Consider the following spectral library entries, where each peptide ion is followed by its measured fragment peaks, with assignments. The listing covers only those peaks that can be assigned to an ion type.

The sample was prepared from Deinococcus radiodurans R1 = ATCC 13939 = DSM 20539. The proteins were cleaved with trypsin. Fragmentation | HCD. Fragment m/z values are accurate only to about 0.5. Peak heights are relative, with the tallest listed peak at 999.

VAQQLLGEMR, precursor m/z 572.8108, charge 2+
143.2 [402] [a2] 158.1 [182] [y1-NH3] 171.0 [438] [b2] 175.1 [404] [y1] 306.2 [410] [y2] 424.2 [176] [y7++] 475.2 [274] [y4-NH3] 492.3 [843] [y4] 605.4 [929] [y5] 606.4 [198] [y5 isotope]
718.5 [773] [y6] 846.6 [999] [y7] 974.7 [318] [y8] 1045.8 [212] [y9]
How sure: near certain, 99%